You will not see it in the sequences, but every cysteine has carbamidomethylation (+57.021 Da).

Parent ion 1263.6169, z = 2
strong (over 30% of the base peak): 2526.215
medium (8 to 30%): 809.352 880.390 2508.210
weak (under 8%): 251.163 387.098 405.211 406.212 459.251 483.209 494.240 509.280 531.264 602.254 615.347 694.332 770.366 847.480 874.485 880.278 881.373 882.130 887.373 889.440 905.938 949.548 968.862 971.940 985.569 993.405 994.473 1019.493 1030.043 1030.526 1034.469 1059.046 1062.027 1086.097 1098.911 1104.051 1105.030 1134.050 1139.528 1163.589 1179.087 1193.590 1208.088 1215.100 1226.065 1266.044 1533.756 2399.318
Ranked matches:
#1 IYQPIGDNGDFISLIAN(+0.98)YNQNR 0.90
Molecular formula: C112H168N30O37 | Cleavages seen: 8 of 21 | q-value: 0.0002 | Source protein: TonB-dependent receptor (CCNA_00210, A0A0H3C4Q2) | Location: 233-254 | Order taken from the database: I1-Q3, P4-I5, G6-I12, S13-L14, N19-R22
Peak assignments: y4 at 531.264, y5 at 694.332, y6 at 809.352, y7 at 880.390, y10 at 1193.590, b3 at 405.211, b5 at 615.347, b14 at 1533.756, b7-17 at 770.366, precursor at 2526.215

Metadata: In terms of species, the sample is from Caulobacter vibrioides NA1000. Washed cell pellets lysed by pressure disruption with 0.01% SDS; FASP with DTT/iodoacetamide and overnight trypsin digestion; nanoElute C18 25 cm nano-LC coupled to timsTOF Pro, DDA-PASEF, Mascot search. Experimental condition: strain: NA1000; material: whole cells. Proteins were subjected to digestion with trypsin. For these measurements the instrument was timsTOF Pro.